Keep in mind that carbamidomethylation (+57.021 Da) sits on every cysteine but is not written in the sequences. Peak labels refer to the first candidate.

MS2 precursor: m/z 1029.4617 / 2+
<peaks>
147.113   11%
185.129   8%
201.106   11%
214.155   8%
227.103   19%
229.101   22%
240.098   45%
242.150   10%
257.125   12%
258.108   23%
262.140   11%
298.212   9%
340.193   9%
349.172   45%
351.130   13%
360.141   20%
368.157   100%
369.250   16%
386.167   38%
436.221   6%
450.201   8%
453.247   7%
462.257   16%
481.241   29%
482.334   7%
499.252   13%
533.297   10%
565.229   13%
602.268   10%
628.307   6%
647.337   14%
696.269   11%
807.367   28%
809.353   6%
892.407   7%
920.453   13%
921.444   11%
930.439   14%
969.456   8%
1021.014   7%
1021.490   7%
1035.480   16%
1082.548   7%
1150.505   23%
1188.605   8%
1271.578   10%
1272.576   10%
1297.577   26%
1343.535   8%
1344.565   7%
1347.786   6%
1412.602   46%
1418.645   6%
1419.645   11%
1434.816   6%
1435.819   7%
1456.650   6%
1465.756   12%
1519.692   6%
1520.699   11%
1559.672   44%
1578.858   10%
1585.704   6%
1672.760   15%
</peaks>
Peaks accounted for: 147.113 [y1 +K], 262.140 [y2 +D], 349.172 [y3 +S], 462.257 [y4 +I], 533.297 [y5 +A], 647.337 [y6 +N], 807.367 [y7 +C], 920.453 [y8 +I], 1035.480 [y9 +D], 1150.505 [y10 +D], 1297.577 [y11 +F], 1412.602 [y12 +D], 1559.672 [y13 +F], 1672.760 [y14 +L], 258.108 [b2 +EQ], 386.167 [b3 +Q], 499.252 [b4 +L], 240.098 [b2-H2O], 368.157 [b3-H2O], 481.241 [b4-H2O], 628.307 [b5-H2O], 185.129 [int(AI)], 214.155 [int(QL-CO)], 242.150 [int(QL)], 257.125 [int(QQ)], 921.444 [y8 M+1]
Match: EQQLFDFDDICNAISDK (confident)
PTMs: only the fixed ones
Elemental formula: C88H132N22O33S
Backbone bonds with an ion: 15 of 16
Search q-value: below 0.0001
Protein match: Nucleoside triphosphate pyrophosphohydrolase (mazG, A0A6L9JM52)
Taxon: Photorhabdus laumondii
Order taken from the database: E1-Q2

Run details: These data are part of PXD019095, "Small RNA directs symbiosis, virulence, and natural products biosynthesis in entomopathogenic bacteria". The sample under study is from Photorhabdus laumondii. Digestion of the proteins employed trypsin. Instrument | Q Exactive.